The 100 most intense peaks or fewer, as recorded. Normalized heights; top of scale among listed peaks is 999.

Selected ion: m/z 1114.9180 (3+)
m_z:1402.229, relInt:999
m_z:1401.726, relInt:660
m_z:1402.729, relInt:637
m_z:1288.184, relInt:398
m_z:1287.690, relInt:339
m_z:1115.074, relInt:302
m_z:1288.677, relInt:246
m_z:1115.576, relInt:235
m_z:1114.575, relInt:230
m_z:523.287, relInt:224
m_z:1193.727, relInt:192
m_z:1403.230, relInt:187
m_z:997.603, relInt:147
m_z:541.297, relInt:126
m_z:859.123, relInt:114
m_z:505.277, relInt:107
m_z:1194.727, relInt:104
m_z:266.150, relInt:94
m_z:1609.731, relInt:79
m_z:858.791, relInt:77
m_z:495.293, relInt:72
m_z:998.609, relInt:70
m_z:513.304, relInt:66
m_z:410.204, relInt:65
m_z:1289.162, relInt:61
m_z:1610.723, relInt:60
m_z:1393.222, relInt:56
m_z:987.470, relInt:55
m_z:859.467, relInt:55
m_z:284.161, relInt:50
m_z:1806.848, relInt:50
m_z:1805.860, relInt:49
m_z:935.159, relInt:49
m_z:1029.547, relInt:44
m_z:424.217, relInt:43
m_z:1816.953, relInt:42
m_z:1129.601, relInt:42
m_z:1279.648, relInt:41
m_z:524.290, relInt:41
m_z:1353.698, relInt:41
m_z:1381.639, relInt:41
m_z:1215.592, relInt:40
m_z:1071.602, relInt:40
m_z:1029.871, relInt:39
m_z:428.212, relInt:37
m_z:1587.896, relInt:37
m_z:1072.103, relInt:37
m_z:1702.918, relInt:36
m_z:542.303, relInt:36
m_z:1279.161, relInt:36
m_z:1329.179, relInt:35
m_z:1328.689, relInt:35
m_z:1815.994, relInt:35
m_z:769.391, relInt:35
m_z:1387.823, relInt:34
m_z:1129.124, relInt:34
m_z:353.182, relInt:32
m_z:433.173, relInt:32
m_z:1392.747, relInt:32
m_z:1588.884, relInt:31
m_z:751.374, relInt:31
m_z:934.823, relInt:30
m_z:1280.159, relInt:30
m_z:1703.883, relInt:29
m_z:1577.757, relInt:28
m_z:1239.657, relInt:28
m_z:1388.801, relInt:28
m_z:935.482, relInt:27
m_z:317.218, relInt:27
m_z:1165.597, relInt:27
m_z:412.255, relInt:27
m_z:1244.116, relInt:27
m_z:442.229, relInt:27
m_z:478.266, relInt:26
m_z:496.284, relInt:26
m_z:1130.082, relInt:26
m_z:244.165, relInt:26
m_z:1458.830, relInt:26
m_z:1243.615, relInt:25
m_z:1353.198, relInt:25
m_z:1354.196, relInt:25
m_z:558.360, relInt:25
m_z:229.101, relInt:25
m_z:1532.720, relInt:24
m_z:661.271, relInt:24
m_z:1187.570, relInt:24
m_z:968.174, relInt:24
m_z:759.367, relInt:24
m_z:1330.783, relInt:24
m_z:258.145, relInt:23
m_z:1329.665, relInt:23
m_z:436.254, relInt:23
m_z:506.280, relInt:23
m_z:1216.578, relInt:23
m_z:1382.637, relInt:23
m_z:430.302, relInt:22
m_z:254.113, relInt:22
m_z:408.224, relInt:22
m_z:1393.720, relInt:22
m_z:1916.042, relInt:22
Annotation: internal PM = 229.10, b3 = 258.15, internal PSV-H2O = 266.15, internal PSV = 284.16, y3 = 317.22, b5-H2O = 424.22, y4 = 430.30, internal PGYD = 433.17, b5 = 442.23, a6 = 513.30, b6-H2O = 523.29, b6-H2O isotope = 524.29, b6 = 541.30, b6 isotope = 542.30, y6 = 558.36, b8-H2O = 751.37, b8 = 769.39, y11 = 997.60, y11 isotope = 998.61, y22(2+) = 1071.60, y22(2+) isotope = 1072.10, y23(2+) = 1129.12, y13 = 1193.73, y13 isotope = 1194.73, y26-NH3(2+) = 1279.16, y26(2+) = 1287.69, y26(2+) isotope = 1288.18, y26(2+) 2nd isotope = 1288.68, y14 = 1330.78, y27(2+) = 1353.20, y27(2+) isotope = 1353.70, y27(2+) 2nd isotope = 1354.20, y15 = 1387.82, y28(2+) = 1401.73, y28(2+) isotope = 1402.23, y28(2+) 2nd isotope = 1402.73, y28(2+) 3rd isotope = 1403.23, y16 = 1458.83, y17 = 1587.90, y18 = 1702.92, y19 = 1815.99
Possible identities:
* LGSPSVPMPGYDVQVLDEAGHPVPAGTLGAIAVK (firm)
PTMs: none
Calculated mass: 3341.7330 Da
Precursor mass error: -0.2 ppm
Share of listed intensity explained: 64%
Backbone bonds with an ion: 18 of 33
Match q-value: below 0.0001
Order taken from the database: L1-S3, P4-S5, P9-Y11, V13-V15, P22-V23, P24-L28, G29-A30, A32-K34

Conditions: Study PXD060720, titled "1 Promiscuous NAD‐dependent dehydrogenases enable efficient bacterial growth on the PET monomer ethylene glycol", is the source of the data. The sample under study is from Paracoccus denitrificans SD1. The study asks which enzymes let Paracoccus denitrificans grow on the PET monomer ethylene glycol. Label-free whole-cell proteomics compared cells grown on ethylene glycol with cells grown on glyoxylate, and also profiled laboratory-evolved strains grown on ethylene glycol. Sample details: material: cells. The enzyme used for digestion was trypsin. Which instrument and fragmentation? Orbitrap Exploris 480 and HCD.